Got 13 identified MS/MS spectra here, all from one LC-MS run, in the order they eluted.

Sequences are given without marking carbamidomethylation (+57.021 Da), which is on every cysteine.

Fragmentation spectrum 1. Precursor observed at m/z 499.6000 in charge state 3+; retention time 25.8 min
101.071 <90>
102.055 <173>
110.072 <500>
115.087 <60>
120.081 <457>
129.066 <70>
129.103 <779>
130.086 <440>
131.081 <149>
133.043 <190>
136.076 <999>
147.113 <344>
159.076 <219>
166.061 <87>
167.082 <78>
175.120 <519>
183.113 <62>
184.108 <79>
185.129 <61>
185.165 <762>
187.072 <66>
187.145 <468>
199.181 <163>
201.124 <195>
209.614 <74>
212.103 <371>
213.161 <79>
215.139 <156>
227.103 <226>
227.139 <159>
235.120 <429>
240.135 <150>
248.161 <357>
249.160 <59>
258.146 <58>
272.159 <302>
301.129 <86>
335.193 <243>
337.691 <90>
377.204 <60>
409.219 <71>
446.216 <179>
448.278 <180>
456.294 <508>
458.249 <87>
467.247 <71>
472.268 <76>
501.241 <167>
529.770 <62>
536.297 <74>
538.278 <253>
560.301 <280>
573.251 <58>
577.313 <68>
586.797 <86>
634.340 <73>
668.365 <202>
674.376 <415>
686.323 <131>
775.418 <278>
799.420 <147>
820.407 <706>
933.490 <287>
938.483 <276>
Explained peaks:
m/z 136.076: imm. Y
m/z 129.103: y1-H2O
m/z 110.072: imm. H
m/z 130.086: y1-NH3
m/z 674.376: y6
m/z 248.161: y2
m/z 147.113: y1
m/z 560.301: y5-NH3
m/z 775.418: y7
m/z 938.483: y8
m/z 538.278: y9^2+
m/z 335.193: y3
m/z 448.278: y4
m/z 446.216: internal PNPH
m/z 102.055: imm. E
m/z 337.691: y6^2+
m/z 586.797: y10^2+
m/z 577.313: y5
m/z 529.770: y9-NH3^2+
Peptide candidates: {"LPNPHYTPEISTK": "90%"}
Modifications: none
Calculated mass: 1495.7671 Da
Precursor mass error: +7.4 ppm
Bonds covered: 10 of 12

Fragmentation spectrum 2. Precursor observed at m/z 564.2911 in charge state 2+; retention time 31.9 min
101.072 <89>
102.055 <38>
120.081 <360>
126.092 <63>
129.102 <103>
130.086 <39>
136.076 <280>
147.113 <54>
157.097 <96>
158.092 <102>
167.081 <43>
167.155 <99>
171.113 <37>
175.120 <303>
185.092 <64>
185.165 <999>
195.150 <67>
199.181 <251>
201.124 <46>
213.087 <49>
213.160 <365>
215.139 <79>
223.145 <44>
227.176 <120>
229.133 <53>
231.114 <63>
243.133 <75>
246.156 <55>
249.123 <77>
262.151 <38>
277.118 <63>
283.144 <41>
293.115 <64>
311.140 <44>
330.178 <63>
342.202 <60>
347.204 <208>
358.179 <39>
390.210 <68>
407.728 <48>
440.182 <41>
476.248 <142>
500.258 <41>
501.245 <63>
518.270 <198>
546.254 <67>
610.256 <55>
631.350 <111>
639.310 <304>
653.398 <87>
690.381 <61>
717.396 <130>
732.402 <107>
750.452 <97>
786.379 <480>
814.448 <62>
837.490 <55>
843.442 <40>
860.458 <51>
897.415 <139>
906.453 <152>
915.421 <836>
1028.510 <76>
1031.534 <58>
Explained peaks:
m/z 185.165: a2
m/z 915.421: y7
m/z 786.379: y6
m/z 213.160: b2
m/z 120.081: imm. F
m/z 639.310: y5
m/z 175.120: y1
m/z 136.076: imm. Y
m/z 347.204: y3
m/z 476.248: y4
m/z 897.415: y7-H2O
m/z 158.092: y1-NH3
m/z 215.139: internal IE-CO
m/z 249.123: internal EF-CO
m/z 1028.510: y8
m/z 243.133: internal IE
m/z 195.150: b2-H2O
m/z 293.115: internal YE
m/z 277.118: internal EF
m/z 330.178: y3-NH3
m/z 342.202: b3
m/z 246.156: y2
m/z 311.140: internal FY
m/z 283.144: internal FY-CO
m/z 440.182: internal EFY
m/z 102.055: imm. E
Peptide candidates: {"VIEFYETAR": "99%"}
Modifications: none
Calculated mass: 1126.5659 Da
Precursor mass error: +1.6 ppm
Bonds covered: 8 of 8

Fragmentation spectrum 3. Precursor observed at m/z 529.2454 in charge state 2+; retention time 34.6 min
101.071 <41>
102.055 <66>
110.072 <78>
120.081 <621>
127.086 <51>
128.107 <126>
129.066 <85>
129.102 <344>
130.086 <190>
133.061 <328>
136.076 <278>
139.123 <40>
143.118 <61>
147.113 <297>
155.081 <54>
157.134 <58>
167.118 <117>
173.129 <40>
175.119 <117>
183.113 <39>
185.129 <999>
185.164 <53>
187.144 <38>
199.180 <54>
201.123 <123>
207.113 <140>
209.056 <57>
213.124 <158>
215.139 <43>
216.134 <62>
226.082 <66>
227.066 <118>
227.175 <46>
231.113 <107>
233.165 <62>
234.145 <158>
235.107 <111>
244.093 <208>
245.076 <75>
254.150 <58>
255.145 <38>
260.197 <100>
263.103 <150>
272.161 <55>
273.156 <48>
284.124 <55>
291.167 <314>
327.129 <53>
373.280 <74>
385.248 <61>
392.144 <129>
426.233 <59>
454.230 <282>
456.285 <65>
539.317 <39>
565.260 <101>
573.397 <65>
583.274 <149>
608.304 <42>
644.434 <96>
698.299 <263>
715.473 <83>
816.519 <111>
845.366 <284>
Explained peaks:
m/z 185.129: a2
m/z 120.081: imm. F
m/z 129.102: y1-H2O
m/z 291.167: y3
m/z 147.113: y1
m/z 845.366: y7
m/z 454.230: y4
m/z 136.076: imm. Y
m/z 698.299: y6
m/z 130.086: y1-NH3
m/z 213.124: b2
m/z 234.145: y2
m/z 263.103: internal FD
m/z 583.274: y5
m/z 392.144: internal FDE
m/z 227.066: internal DE-H2O
m/z 235.107: internal FD-CO
m/z 565.260: y5-H2O
m/z 245.076: internal DE
m/z 102.055: imm. E
m/z 216.134: y2-H2O
m/z 273.156: y3-H2O
Peptide candidates: {"[Acetyl]-GLFDEYGSK": "99%"}
Modifications: acetylation on the N-terminus
Calculated mass: 1056.4764 Da
Precursor mass error: -0.1 ppm
Bonds covered: 7 of 8

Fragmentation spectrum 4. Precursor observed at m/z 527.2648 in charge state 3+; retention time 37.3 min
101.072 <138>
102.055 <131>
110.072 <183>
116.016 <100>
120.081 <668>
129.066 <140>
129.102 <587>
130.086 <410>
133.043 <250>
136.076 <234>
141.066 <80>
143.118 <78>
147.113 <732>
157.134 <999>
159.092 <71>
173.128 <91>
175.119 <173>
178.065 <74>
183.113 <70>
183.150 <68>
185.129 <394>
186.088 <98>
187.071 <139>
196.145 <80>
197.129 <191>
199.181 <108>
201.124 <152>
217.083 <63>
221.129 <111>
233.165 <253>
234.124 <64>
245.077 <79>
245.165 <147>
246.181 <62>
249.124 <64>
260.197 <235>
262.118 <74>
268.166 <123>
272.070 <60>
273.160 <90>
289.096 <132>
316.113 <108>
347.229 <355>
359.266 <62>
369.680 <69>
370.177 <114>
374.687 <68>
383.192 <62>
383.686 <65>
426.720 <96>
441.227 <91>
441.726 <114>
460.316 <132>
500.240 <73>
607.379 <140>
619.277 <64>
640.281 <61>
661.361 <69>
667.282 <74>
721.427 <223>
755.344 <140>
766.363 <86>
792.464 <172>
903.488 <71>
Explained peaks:
m/z 157.134: a2
m/z 147.113: y1
m/z 120.081: imm. F
m/z 129.102: y1-H2O
m/z 130.086: y1-NH3
m/z 185.129: b2
m/z 347.229: y3
m/z 133.043: imm. C(cam)
m/z 260.197: y2
m/z 721.427: y6
m/z 792.464: y7
m/z 201.124: internal IS
m/z 607.379: y5
m/z 187.071: internal AN[Deamidated]
m/z 101.072: imm. Q
m/z 289.096: internal CQ
m/z 460.316: y4
m/z 102.055: imm. E
m/z 316.113: internal AN[Deamidated]E
m/z 186.088: internal AN
m/z 173.128: internal IS-CO
m/z 245.077: internal N[Deamidated]E
m/z 262.118: internal NF
m/z 500.240: b5
m/z 903.488: y8-NH3
m/z 183.113: internal IS-H2O
m/z 234.124: internal NF-CO
m/z 217.083: internal N[Deamidated]E-CO
Peptide candidates: {"AIAN[Deamidated]ECQANFISIK": "90%", "AIANECQ[Deamidated]ANFISIK": "10%"}
These differ only in where the modification sits.
Modifications: deamidation on N4
Calculated mass: 1578.7712 Da
Precursor mass error: +0.9 ppm
Bonds covered: 9 of 13

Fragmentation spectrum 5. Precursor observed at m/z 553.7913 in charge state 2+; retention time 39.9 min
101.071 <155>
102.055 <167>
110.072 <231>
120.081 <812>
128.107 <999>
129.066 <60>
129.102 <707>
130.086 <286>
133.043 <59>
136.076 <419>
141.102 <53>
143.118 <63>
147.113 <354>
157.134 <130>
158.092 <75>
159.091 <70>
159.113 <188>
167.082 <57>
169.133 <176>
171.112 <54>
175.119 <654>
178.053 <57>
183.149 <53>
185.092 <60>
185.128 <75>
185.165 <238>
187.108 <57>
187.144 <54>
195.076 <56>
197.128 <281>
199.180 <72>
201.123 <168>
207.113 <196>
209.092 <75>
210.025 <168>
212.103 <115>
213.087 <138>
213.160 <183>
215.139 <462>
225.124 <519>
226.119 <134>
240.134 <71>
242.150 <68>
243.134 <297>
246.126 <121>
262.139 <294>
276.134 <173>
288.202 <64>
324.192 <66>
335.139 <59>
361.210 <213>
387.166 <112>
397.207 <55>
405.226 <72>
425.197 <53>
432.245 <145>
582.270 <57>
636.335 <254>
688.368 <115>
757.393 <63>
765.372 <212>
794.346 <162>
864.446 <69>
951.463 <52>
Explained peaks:
m/z 128.107: a1
m/z 120.081: imm. F
m/z 129.102: y1-H2O
m/z 225.124: b2-H2O
m/z 215.139: a2
m/z 147.113: y1
m/z 243.134: b2
m/z 262.139: y2
m/z 130.086: y1-NH3
m/z 636.335: y6
m/z 361.210: y3
m/z 765.372: y7
m/z 159.113: internal SV-CO
m/z 276.134: internal GFA
m/z 102.055: imm. E
m/z 432.245: y4
m/z 864.446: y8
m/z 324.192: b3-H2O
m/z 143.118: internal AV-CO
m/z 187.108: internal SV
m/z 171.112: internal AV
Peptide candidates: {"[Acetyl]-LSVEGFAVDK": "99%"}
Modifications: acetylation on the N-terminus
Calculated mass: 1105.5655 Da
Precursor mass error: +2.3 ppm
Bonds covered: 7 of 9

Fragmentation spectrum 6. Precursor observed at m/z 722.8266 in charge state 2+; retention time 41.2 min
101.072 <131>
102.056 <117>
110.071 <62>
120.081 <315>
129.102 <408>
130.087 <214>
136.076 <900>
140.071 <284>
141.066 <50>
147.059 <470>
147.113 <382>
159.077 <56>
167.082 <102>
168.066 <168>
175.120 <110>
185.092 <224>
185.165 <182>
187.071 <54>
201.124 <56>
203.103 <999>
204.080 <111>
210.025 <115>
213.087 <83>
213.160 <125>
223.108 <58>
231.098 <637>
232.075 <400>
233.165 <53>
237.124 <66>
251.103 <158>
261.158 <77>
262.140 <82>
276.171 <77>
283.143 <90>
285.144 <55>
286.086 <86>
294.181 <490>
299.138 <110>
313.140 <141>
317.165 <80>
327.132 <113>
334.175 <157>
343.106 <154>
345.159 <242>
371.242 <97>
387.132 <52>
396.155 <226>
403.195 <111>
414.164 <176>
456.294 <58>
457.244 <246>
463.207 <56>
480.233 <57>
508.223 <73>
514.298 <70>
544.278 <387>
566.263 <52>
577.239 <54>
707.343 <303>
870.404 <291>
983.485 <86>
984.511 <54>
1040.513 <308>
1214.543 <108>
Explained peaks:
m/z 136.076: imm. Y
m/z 294.181: y2
m/z 129.102: y1-H2O
m/z 544.278: y4
m/z 147.113: y1
m/z 120.081: imm. F
m/z 1040.513: y8
m/z 707.343: y5
m/z 870.404: y6
m/z 457.244: y3
m/z 396.155: internal YYS-H2O
m/z 130.087: y1-NH3
m/z 414.164: internal YYS
m/z 334.175: internal GLY
m/z 102.056: imm. E
m/z 983.485: y7
m/z 276.171: y2-H2O
m/z 387.132: b3-H2O
Peptide candidates: {"[Carbamyl]-TEMGLYYSYFK": "99%"}
Modifications: carbamylation on the N-terminus
Calculated mass: 1443.6381 Da
Precursor mass error: +0.4 ppm
Bonds covered: 8 of 10

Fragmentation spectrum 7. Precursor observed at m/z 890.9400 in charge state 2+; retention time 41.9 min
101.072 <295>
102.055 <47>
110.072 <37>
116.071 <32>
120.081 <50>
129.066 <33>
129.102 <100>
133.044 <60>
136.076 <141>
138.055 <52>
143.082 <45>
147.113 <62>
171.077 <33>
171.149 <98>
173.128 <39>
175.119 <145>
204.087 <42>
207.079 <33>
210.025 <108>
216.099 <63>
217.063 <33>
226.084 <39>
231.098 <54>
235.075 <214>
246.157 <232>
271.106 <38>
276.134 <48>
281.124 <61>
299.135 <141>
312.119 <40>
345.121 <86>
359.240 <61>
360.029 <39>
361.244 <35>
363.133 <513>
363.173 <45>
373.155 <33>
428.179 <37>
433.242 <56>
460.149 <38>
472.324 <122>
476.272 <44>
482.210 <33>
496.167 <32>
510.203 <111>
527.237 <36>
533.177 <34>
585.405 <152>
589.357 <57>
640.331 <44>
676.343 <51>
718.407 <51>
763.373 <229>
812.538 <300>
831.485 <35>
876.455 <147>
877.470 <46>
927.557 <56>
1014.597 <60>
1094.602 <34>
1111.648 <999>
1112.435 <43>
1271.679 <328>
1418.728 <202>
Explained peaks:
m/z 1111.648: y10
m/z 363.133: b3
m/z 1271.679: y11
m/z 812.538: y7
m/z 101.072: imm. Q
m/z 246.157: y2
m/z 235.075: b2
m/z 585.405: y5
m/z 175.119: y1
m/z 299.135: b3-CH4SO
m/z 472.324: y4
m/z 510.203: b4
m/z 345.121: b3-H2O
m/z 216.099: internal SQ
m/z 359.240: y3
m/z 1014.597: y9
m/z 133.044: imm. C(cam)
m/z 927.557: y8
m/z 120.081: imm. F
m/z 276.134: internal QF
m/z 640.331: internal PSDQVI
m/z 460.149: internal CPSD
m/z 428.179: internal PSDQ
m/z 217.063: b2-H2O
m/z 171.077: b2-CH4SO
m/z 482.210: a4
m/z 207.079: a2
Peptide candidates: {"M[Oxidation]SQFCPSDQVILIAR": "99%"}
Modifications: oxidation on M1
Calculated mass: 1779.8648 Da
Precursor mass error: +0.4 ppm
Bonds covered: 12 of 14

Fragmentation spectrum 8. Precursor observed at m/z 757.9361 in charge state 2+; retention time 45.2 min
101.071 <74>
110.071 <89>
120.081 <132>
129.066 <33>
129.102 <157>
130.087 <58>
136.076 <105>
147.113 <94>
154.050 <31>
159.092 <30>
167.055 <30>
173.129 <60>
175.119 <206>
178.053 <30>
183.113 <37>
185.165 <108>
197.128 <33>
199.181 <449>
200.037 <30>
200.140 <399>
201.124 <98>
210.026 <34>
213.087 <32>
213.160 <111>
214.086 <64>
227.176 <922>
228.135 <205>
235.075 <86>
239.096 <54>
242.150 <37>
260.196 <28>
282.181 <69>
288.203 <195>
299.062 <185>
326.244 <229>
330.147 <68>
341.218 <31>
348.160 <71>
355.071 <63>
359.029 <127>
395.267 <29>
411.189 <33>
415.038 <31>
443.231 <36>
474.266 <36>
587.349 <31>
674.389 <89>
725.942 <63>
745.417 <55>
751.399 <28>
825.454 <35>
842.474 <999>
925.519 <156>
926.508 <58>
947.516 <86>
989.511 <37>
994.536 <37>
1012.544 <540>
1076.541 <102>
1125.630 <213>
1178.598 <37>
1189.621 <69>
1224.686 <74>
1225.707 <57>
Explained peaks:
m/z 842.474: y8
m/z 227.176: b2
m/z 1012.544: y10-CH4SO
m/z 199.181: a2
m/z 326.244: b3
m/z 1125.630: y11-CH4SO
m/z 175.119: y1
m/z 288.203: y2
m/z 213.160: internal LV
m/z 185.165: internal LV-CO
m/z 1076.541: y10
m/z 201.124: internal IS
m/z 674.389: y6
m/z 235.075: internal SM[Oxidation]
m/z 348.160: internal ISM[Oxidation]
m/z 1189.621: y11
m/z 330.147: internal ISM[Oxidation]-H2O
m/z 173.129: internal IS-CO
m/z 745.417: y7
m/z 183.113: internal IS-H2O
m/z 989.511: y9
m/z 474.266: y4
m/z 825.454: y8-NH3
m/z 587.349: y5
Peptide candidates: {"LLVISM[Oxidation]PASLGELR": "99%"}
Modifications: oxidation on M6
Calculated mass: 1513.8538 Da
Precursor mass error: +2.5 ppm
Bonds covered: 11 of 13

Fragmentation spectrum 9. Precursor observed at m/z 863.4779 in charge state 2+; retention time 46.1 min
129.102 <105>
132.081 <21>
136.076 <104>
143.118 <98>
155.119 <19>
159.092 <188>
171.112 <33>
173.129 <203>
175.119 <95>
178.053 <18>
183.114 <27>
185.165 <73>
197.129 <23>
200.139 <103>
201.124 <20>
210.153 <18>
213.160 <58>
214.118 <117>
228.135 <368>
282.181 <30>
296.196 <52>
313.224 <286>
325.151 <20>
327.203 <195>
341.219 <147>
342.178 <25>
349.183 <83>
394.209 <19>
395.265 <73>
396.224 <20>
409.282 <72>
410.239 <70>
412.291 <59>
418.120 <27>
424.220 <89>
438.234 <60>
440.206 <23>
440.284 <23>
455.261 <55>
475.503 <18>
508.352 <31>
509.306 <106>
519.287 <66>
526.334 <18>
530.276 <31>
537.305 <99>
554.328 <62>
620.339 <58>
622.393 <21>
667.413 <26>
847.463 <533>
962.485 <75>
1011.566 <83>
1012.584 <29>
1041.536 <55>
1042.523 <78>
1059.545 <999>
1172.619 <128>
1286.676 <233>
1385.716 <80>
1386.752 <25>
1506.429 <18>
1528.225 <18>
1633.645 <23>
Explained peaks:
m/z 1059.545: y11
m/z 847.463: y9
m/z 228.135: b3
m/z 313.224: a4
m/z 1286.676: y13
m/z 173.129: internal IS-CO
m/z 327.203: internal IVN
m/z 341.219: b4
m/z 1172.619: y12
m/z 214.118: internal VN
m/z 200.139: a3
m/z 537.305: b6-NH3
m/z 143.118: a2
m/z 175.119: y1
m/z 349.183: y3
m/z 1042.523: y11-NH3
m/z 962.485: y10
m/z 185.165: internal IV-CO
m/z 519.287: y5
m/z 554.328: b6
m/z 412.291: a5
m/z 213.160: internal IV
m/z 620.339: y6
m/z 1041.536: y11-H2O
m/z 171.112: b2
m/z 530.276: y11^2+
m/z 183.114: internal IS-H2O
m/z 667.413: b7
m/z 440.284: b5
m/z 201.124: internal IS
m/z 526.334: a6
Peptide candidates: {"LGGIVNLPDGGITGISSR": "99%"}
Modifications: none
Calculated mass: 1724.9421 Da
Precursor mass error: -0.5 ppm
Bonds covered: 12 of 17

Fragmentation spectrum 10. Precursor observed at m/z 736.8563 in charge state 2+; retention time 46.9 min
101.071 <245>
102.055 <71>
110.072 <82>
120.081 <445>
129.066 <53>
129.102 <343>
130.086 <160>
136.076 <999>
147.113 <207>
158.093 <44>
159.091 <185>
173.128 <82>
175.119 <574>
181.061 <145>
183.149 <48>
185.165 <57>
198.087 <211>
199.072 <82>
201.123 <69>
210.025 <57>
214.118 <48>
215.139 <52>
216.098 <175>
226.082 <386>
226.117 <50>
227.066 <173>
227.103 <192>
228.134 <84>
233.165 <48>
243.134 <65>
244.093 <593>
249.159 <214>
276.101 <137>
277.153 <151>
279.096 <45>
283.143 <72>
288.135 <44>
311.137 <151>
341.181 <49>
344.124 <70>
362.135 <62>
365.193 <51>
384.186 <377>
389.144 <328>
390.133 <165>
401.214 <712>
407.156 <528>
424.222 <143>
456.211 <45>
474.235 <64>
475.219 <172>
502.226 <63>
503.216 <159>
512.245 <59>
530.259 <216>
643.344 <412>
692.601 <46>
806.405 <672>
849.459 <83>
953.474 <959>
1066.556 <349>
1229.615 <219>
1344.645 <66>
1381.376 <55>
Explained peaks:
m/z 136.076: imm. Y
m/z 953.474: y7
m/z 401.214: y3
m/z 806.405: y6
m/z 244.093: b2
m/z 175.119: y1
m/z 407.156: b3
m/z 120.081: imm. F
m/z 643.344: y5
m/z 226.082: b2-H2O
m/z 384.186: y3-NH3
m/z 1066.556: y8
m/z 389.144: b3-H2O
m/z 101.071: a1
m/z 1229.615: y9
m/z 530.259: y4
m/z 249.159: internal YI-CO
m/z 227.103: internal EP
m/z 216.098: a2
m/z 227.066: b2-NH3
m/z 390.133: b3-NH3
m/z 503.216: b4-NH3
m/z 277.153: internal YI
m/z 311.137: internal FY
m/z 424.222: internal YIF
m/z 283.143: internal FY-CO
m/z 102.055: imm. E
m/z 1344.645: y10
m/z 243.134: internal LE
m/z 502.226: b4-H2O
m/z 512.245: y4-H2O
m/z 215.139: internal LE-CO
m/z 279.096: internal DY
m/z 158.093: y1-NH3
Peptide candidates: {"QDYIFYLEPER": "99%"}
Modifications: none
Calculated mass: 1471.6983 Da
Precursor mass error: -0.2 ppm
Bonds covered: 9 of 10

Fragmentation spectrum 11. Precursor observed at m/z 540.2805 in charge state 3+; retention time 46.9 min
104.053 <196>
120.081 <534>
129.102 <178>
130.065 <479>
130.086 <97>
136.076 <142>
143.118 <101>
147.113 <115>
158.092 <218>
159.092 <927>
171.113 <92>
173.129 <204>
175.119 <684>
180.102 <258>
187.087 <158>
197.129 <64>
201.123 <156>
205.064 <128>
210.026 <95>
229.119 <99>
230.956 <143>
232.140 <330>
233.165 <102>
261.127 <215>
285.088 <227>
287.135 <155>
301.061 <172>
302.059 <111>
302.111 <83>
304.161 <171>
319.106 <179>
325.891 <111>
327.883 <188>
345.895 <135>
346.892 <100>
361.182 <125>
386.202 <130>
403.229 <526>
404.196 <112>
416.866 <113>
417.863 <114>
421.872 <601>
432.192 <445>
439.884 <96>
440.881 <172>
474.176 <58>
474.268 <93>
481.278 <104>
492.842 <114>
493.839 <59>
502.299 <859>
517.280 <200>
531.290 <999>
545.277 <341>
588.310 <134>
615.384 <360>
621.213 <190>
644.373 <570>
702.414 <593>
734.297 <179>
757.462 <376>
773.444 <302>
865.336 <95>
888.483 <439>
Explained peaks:
m/z 159.092: imm. W
m/z 502.299: y4
m/z 175.119: y1
m/z 702.414: y6
m/z 403.229: y3
m/z 432.192: b4
m/z 888.483: y8
m/z 615.384: y5
m/z 545.277: b5
m/z 773.444: y7
m/z 158.092: y1-NH3
m/z 261.127: b2
m/z 173.129: internal SL-CO
m/z 517.280: a5
m/z 104.053: imm. M
m/z 319.106: internal M[Oxidation]GN
m/z 304.161: y2
m/z 201.123: internal SL
m/z 287.135: y2-NH3
m/z 386.202: y3-NH3
m/z 205.064: internal M[Oxidation]G
m/z 404.196: a4
m/z 481.278: b5-CH4SO
m/z 229.119: internal VE
m/z 197.129: b2-CH4SO
Peptide candidates: {"IM[Oxidation]GNIWDASLVVER": "99%"}
Modifications: oxidation on M2
Calculated mass: 1617.8185 Da
Precursor mass error: +0.7 ppm
Bonds covered: 11 of 13

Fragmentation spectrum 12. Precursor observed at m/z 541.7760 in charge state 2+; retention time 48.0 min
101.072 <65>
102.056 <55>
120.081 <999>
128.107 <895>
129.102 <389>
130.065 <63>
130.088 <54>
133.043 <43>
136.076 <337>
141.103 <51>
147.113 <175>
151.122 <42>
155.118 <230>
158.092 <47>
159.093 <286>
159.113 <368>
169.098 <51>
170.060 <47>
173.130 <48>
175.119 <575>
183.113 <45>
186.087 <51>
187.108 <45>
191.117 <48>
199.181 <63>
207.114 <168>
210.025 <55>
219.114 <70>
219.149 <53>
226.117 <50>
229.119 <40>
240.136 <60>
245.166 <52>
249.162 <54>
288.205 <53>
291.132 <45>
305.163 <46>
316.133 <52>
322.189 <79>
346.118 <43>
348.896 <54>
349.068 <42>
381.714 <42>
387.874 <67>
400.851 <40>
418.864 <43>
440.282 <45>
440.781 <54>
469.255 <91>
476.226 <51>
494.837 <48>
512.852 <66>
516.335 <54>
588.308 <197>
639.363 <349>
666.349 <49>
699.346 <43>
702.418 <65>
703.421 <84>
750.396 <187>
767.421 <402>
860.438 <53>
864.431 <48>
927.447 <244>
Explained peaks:
m/z 120.081: imm. F
m/z 128.107: a1
m/z 175.119: y1
m/z 767.421: y6
m/z 639.363: y5
m/z 927.447: y7
m/z 750.396: y6-NH3
m/z 469.255: y3
m/z 322.189: y2
m/z 101.072: imm. Q
m/z 316.133: b2
m/z 186.087: internal QG
m/z 158.092: y1-NH3
m/z 305.163: y2-NH3
m/z 346.118: internal CQG
m/z 133.043: imm. C(cam)
Peptide candidates: {"[Acetyl]-LCQGLFFR": "99%"}
Modifications: acetylation on the N-terminus
Calculated mass: 1081.5379 Da
Precursor mass error: -0.4 ppm
Bonds covered: 6 of 7

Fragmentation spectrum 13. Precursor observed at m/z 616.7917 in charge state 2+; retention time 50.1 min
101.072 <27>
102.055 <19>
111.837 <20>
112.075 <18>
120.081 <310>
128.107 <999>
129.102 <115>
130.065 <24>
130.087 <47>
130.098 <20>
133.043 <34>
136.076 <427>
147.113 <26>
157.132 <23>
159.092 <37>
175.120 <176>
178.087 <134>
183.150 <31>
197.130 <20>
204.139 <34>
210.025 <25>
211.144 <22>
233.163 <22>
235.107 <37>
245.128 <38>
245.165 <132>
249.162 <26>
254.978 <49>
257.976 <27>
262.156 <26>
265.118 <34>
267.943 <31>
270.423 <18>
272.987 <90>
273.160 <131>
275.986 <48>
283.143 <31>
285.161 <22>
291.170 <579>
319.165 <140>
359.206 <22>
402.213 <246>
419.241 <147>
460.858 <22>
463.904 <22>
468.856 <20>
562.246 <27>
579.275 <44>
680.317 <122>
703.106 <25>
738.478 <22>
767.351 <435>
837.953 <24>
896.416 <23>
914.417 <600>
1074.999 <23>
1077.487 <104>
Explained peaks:
m/z 128.107: a1
m/z 914.417: y7
m/z 291.170: a2
m/z 767.351: y6
m/z 136.076: imm. Y
m/z 120.081: imm. F
m/z 402.213: y3-NH3
m/z 175.120: y1
m/z 419.241: y3
m/z 319.165: b2
m/z 680.317: y5
m/z 1077.487: y8
m/z 579.275: y4
m/z 245.128: internal PF
m/z 235.107: internal FS
m/z 133.043: imm. C(cam)
m/z 562.246: y4-NH3
m/z 896.416: y7-H2O
Peptide candidates: {"[Acetyl]-LYFSTCPFR": "99%"}
Modifications: acetylation on the N-terminus
Calculated mass: 1231.5696 Da
Precursor mass error: -0.6 ppm
Bonds covered: 7 of 8

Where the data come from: The specimen is from Homo sapiens. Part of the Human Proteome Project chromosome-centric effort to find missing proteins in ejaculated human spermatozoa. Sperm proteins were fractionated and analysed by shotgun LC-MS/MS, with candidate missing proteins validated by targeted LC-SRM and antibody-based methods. Experimental condition: material: ejaculated spermatozoa. Proteolysis was carried out with trypsin. For these spectra the fragmentation method was HCD.